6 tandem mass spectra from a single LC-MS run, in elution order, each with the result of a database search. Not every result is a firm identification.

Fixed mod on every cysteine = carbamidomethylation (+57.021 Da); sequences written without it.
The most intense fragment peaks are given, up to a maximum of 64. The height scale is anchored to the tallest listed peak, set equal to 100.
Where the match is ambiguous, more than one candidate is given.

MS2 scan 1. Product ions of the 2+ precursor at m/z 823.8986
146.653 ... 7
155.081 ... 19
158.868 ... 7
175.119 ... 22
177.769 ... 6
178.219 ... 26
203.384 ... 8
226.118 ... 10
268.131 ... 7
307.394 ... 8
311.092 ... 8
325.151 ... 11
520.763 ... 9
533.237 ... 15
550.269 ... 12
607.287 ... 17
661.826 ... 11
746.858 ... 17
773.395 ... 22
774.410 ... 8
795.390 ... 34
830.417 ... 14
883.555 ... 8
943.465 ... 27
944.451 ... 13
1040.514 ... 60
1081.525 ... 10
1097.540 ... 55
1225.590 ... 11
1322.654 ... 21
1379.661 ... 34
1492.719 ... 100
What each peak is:
155.081 → b2
175.119 → y1
226.118 → PQ internal
268.131 → b3
325.151 → b4
520.763 → y10 2+
533.237 → b6-NH3
550.269 → b6
607.287 → b7
661.826 → y13 2+
746.858 → y15 2+
773.395 → y7
795.390 → y16 2+
830.417 → y8
943.465 → y9
1040.514 → y10
1097.540 → y11
1225.590 → y12
1322.654 → y13
1379.661 → y14
1492.719 → y15
Possible identities:
#1 GPP[+15.9949]GPQGPP[+15.9949]GPP[+15.9949]GPSFR	65%

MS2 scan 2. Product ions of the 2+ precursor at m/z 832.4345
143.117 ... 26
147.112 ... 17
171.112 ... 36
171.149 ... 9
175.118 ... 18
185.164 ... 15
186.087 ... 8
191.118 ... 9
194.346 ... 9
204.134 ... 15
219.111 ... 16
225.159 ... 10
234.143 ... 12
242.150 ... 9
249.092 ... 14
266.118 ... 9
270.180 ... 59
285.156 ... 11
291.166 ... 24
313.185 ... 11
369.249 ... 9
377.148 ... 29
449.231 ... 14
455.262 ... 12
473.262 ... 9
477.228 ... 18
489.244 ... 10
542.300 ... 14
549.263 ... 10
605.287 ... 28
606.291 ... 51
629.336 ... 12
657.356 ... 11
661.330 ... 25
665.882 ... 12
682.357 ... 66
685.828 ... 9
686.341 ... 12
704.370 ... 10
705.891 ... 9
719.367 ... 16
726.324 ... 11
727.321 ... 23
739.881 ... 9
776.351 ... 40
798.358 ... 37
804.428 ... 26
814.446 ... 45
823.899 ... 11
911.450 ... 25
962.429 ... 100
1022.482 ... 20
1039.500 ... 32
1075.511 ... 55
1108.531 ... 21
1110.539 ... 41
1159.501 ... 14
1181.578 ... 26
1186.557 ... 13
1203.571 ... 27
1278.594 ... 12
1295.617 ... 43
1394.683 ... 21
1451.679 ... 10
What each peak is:
143.117 → a2
147.112 → y1
171.112 → b2
234.143 → y2
270.180 → b3
285.156 → VNA internal
313.185 → VVN internal
369.249 → b4
477.228 → y4
727.321 → y6
798.358 → y7
911.450 → y8
1022.482 → y9-NH3
1039.500 → y9
1110.539 → y10
1181.578 → y11
1278.594 → y12-NH3
1295.617 → y12
1394.683 → y13
Possible identities:
#1 AVVVNAAQLASYS[+27.9949]QSK	55%
#2 AVVVNAAQLAS[+27.9949]YSQSK	30%
Positional isomers that this scan does not fully resolve.

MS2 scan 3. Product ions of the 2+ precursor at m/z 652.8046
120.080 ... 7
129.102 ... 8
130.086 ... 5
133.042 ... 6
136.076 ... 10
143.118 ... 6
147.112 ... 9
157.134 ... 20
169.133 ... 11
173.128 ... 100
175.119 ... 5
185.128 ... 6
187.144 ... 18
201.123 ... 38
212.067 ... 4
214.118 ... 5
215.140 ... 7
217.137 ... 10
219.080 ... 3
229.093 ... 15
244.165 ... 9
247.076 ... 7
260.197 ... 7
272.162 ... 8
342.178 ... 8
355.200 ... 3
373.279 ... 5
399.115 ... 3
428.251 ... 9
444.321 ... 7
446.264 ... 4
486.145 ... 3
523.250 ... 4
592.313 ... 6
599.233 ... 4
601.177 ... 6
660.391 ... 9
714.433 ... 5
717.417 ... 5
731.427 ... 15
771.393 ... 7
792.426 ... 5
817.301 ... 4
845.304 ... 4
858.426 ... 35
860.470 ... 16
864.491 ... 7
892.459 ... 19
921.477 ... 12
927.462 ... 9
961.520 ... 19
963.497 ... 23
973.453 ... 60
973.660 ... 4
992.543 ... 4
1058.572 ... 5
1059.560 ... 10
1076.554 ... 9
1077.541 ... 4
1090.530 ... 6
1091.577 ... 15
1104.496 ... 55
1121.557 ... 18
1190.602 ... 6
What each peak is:
129.102 → y1-H2O
130.086 → y1-NH3
147.112 → y1
157.134 → AL-CO internal
173.128 → a2
185.128 → AL internal
201.123 → b2
219.080 → MD-CO internal
247.076 → MD internal
260.197 → y2
373.279 → y3
399.115 → D[-18.0106]DDA internal
444.321 → y4
771.393 → y7
858.426 → y8
973.453 → y9
1104.496 → y10
Possible identities:
#1 SLMDSD[-18.0106]DDALLK	30%
#2 SLMDSDD[-18.0106]DALLK	30%
#3 SLMDSDDD[-18.0106]ALLK	30%
Positional isomers that this scan does not fully resolve.

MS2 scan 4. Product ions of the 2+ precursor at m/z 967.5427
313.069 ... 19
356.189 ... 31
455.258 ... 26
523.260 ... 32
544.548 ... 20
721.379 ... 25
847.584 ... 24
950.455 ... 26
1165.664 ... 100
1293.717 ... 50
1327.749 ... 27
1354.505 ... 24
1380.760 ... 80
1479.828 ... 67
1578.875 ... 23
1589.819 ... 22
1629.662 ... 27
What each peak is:
356.189 → b4
455.258 → b5
1165.664 → y11
1293.717 → y13
1380.760 → y14
1479.828 → y15
1578.875 → y16
Possible identities:
#1 ANVAVVSGAPLQGQLVARPS	90%

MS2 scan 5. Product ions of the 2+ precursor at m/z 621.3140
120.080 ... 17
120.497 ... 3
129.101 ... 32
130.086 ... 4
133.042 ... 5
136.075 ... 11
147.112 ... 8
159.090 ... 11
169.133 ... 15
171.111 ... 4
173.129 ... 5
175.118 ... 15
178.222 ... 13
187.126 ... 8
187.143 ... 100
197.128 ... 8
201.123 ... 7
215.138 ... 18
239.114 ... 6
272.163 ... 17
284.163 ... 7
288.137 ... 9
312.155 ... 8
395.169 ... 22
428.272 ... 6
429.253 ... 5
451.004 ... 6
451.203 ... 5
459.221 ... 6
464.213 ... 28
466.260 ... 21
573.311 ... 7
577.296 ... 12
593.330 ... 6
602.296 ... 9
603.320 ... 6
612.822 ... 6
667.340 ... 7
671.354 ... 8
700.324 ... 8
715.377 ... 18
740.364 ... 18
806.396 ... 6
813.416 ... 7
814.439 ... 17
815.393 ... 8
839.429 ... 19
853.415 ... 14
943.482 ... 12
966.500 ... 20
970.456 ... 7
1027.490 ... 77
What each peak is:
129.101 → y1-H2O
130.086 → y1-NH3
136.075 → immonium Y
147.112 → y1
171.111 → LG internal
187.143 → a2
197.128 → b2-H2O
215.138 → b2
272.163 → b3
288.137 → GMV internal
451.203 → GMVY internal
464.213 → y4
577.296 → y5
740.364 → y6
839.429 → y7
970.456 → y8
1027.490 → y9
Possible identities:
#1 TLGMVYIYD[-18.0106]GK	85%

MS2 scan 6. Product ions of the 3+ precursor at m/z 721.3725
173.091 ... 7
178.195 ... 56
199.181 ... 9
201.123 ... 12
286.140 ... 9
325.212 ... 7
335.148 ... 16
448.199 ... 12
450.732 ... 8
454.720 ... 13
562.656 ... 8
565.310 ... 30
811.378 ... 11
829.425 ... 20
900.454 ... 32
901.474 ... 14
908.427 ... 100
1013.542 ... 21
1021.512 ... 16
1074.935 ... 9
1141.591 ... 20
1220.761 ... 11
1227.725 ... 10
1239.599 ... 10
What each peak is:
450.732 → b8 2+
454.720 → y7 2+
565.310 → y4
811.378 → y6
829.425 → b7
900.454 → b8
908.427 → y7
1013.542 → b9
1021.512 → y8
1141.591 → b10
Possible identities:
#1 FLRDPAEALQLPMDYVQR	90%

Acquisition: The material is from Homo sapiens. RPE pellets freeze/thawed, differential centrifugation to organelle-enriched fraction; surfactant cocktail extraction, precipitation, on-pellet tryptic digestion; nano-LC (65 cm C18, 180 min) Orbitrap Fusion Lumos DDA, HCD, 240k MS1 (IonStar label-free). Conditions of this sample: material: retinal pigment epithelium, organelle-enriched fraction; clinical group: no AMD (Minnesota Grading System stage 1). Digested with trypsin. Spectra were acquired on Orbitrap Fusion Lumos.